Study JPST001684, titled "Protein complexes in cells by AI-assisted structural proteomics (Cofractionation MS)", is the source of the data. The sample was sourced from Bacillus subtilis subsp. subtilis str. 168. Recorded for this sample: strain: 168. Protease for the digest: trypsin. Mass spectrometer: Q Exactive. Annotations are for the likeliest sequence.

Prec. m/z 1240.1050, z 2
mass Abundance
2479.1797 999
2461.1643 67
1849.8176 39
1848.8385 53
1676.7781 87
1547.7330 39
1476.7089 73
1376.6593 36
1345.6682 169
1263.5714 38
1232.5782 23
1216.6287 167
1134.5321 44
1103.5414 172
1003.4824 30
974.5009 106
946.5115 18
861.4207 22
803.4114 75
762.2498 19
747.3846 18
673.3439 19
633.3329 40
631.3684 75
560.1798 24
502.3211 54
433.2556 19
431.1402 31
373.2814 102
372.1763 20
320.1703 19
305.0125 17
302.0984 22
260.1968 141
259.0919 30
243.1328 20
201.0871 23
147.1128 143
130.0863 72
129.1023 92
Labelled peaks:
| m/z | ion |
|---|---|
| 129.1023 | y_1-H2O |
| 130.0863 | y_1-NH3 |
| 147.1128 | y_1 |
| 201.0871 | int(AE) |
| 243.1328 | int(IE) |
| 259.0919 | int(EE) |
| 260.1968 | y_2 |
| 302.0984 | int(EGD) |
| 320.1703 | b_2 |
| 372.1763 | int(EIE) |
| 373.2814 | y_3 |
| 431.1402 | int(EGDE) |
| 433.2556 | b_3 |
| 502.3211 | y_4 |
| 631.3684 | y_5 |
| 633.3329 | b_5 |
| 673.3439 | b_11++ |
| 747.3846 | b_6 |
| 803.4114 | y_7 |
| 861.4207 | b_7 |
| 946.5115 | a_8 |
| 974.5009 | b_8 |
| 1003.4824 | y_9 |
| 1103.5414 | b_9 |
| 1134.5321 | y_10 |
| 1216.6287 | b_10 |
| 1263.5714 | y_11 |
| 1345.6682 | b_11 |
| 1376.6593 | y_12 |
| 1476.7089 | b_12 |
| 1547.7330 | b_13 |
| 1676.7781 | b_14 |
| 1848.8385 | b_16 |
| 2479.1797 | prec |
What it could be:
#1 RYLAENNIEIEMAEGDEELLK	0.99
Mods: none | Molecular formula: C106H171N27O39S | Theoretical neutral mass: 2478.1948 Da | Precursor error: +0.3 ppm | Intensity explained: 94% | Cleavages seen: 17 of 20 | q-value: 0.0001 | Neutral mass: 2478.195 Da | Residues whose order the peaks leave open: R1-Y2, A4-E5, G15-D16